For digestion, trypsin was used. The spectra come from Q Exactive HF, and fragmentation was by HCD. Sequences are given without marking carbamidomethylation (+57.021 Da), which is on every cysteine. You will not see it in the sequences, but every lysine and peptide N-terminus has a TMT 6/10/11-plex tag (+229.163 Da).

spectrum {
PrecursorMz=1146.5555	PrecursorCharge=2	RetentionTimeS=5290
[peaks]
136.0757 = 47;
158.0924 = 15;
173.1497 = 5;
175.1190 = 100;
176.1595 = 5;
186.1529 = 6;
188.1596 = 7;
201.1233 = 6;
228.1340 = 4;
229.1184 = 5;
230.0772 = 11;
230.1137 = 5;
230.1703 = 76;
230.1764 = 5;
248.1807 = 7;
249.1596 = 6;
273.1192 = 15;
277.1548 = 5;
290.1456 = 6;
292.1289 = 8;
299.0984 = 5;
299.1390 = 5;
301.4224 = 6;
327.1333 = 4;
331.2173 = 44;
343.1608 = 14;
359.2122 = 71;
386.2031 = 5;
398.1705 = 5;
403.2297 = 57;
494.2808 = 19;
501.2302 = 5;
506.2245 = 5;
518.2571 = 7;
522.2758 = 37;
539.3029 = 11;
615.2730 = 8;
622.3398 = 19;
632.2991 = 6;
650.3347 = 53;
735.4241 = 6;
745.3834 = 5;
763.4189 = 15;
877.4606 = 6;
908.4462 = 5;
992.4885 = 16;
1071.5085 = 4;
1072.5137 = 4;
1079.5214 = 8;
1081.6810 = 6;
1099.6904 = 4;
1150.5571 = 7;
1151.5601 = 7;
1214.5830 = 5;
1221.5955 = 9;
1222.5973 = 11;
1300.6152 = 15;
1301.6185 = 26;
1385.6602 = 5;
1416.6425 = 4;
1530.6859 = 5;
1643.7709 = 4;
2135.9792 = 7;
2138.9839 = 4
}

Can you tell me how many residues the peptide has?
It contains 17 residues.

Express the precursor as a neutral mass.
2291.096 Da; that is (m/z − 1.00728) times 2.

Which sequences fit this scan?
EYQLNDSAAYYLNDLDR (confidence 0.99)

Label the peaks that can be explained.
- imm(Y), 136.0757
- y(1)-NH3, 158.0924
- y(1), 175.1190
- DL-CO internal, 201.1233
- LN internal, 228.1340
- DL internal, 229.1184
- ND internal, 230.0772
- SAA internal, 230.1137
- whole tag, 230.1703
- YL-CO internal, 249.1596
- y(2)-NH3, 273.1192
- YL internal, 277.1548
- y(2), 290.1456
- YQ internal, 292.1289
- YY-CO internal, 299.1390
- YY internal, 327.1333
- a(1), 331.2173
- LND internal, 343.1608
- b(1), 359.2122
- y(3)-NH3, 386.2031
- AYY internal, 398.1705
- y(3), 403.2297
- a(2), 494.2808
- y(4)-NH3, 501.2302
- YLND internal, 506.2245
- y(4), 518.2571
- b(2), 522.2758
- y(5)-NH3, 615.2730
- a(3), 622.3398
- y(5), 632.2991
- b(3), 650.3347
- a(4), 735.4241
- y(6), 745.3834
- b(4), 763.4189
- b(5), 877.4606
- y(7), 908.4462
- b(6), 992.4885
- y(8), 1071.5085
- y(8) isotope, 1072.5137
- b(7), 1079.5214
- b(8), 1150.5571
- b(8) isotope, 1151.5601
- b(9), 1221.5955
- b(9) isotope, 1222.5973
- y(11), 1300.6152
- b(11)-NH3, 1530.6859
- b(12)-NH3, 1643.7709

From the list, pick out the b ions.
b1, b2, b3, b4, b5, b6, b7, b8 and b9.

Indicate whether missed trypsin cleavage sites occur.
Count: 0.

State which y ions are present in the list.
y1, y2, y3, y4, y5, y6, y7, y8 and y11.

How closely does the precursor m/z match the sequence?
The m/z calculates to 1146.5527, so the error is +2.4 ppm.